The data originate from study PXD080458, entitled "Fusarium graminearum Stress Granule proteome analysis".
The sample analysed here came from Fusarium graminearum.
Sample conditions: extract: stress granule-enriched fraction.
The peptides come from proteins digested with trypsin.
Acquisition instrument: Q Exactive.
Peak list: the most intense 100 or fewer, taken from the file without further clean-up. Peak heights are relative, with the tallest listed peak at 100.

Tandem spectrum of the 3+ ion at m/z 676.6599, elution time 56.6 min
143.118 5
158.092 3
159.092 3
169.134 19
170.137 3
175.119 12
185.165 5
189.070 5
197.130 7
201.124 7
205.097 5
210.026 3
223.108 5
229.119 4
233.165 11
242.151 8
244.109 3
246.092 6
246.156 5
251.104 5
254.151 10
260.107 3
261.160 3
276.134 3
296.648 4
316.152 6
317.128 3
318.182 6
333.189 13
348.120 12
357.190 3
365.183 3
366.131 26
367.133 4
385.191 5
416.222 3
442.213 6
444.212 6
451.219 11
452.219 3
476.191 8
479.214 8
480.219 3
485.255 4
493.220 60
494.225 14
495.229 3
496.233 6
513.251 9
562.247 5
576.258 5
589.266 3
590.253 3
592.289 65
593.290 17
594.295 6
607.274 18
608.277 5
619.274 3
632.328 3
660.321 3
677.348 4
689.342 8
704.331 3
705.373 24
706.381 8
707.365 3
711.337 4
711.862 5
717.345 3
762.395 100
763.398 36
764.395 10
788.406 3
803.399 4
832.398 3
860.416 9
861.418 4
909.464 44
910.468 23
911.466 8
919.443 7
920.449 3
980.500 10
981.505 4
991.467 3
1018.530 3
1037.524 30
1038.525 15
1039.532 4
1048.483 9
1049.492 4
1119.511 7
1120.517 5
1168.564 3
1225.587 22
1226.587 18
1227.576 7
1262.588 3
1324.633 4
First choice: YSDLQPVGMGAFGLVC(+57.02)SAR [secure]
Theoretical neutral mass: 2026.9605 Da; Explained intensity: 87%; Bond coverage: 17 of 18; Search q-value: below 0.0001; Measured neutral mass: 2026.958 Da; Order not fixed by the main ion series: Y1-S2
What each peak is: 158.092 (y1-NH3+), 169.134 (int PV-CO), 170.137 (int PV-CO isotope), 175.119 (y1+), 189.070 (int GM), 197.130 (int PV), 201.124 (int DL-CO), 205.097 (int FG), 223.108 (a2+), 229.119 (int DL), 242.151 (int LQ), 246.092 (int GMG), 246.156 (y2+), 251.104 (b2+), 254.151 (int PVG), 260.107 (int VC(+57.02)), 276.134 (int GAF), 296.648 (y5++), 316.152 (int SDL), 317.128 (int GMGA), 318.182 (int FGL), 333.189 (y3+), 348.120 (b3-H2O+), 366.131 (b3+), 367.133 (b3+ isotope), 385.191 (int PVGM), 442.213 (int PVGMG), 444.212 (int SDLQ), 451.219 (a4+), 452.219 (a4+ isotope), 476.191 (y4-NH3+), 479.214 (b4+), 480.219 (b4+ isotope), 493.220 (y4+), 494.225 (y4+ isotope), 495.229 (y4+ 2nd isotope), 513.251 (int PVGMGA), 589.266 (b5-H2O+), 590.253 (b5-NH3+), 592.289 (y5+), 593.290 (y5+ isotope), 594.295 (y5+ 2nd isotope), 607.274 (b5+), 608.277 (b5+ isotope), 704.331 (b6+), 705.373 (y6+), 706.381 (y6+ isotope), 762.395 (y7+), 763.398 (y7+ isotope), 764.395 (y7+ 2nd isotope), 803.399 (b7+), 860.416 (b8+), 861.418 (b8+ isotope), 909.464 (y8+), 910.468 (y8+ isotope), 911.466 (y8+ 2nd isotope), 980.500 (y9+), 981.505 (y9+ isotope), 991.467 (b9+), 1037.524 (y10+), 1038.525 (y10+ isotope), 1039.532 (y10+ 2nd isotope), 1048.483 (b10+), 1049.492 (b10+ isotope), 1119.511 (b11+), 1120.517 (b11+ isotope), 1168.564 (y11+), 1225.587 (y12+), 1226.587 (y12+ isotope)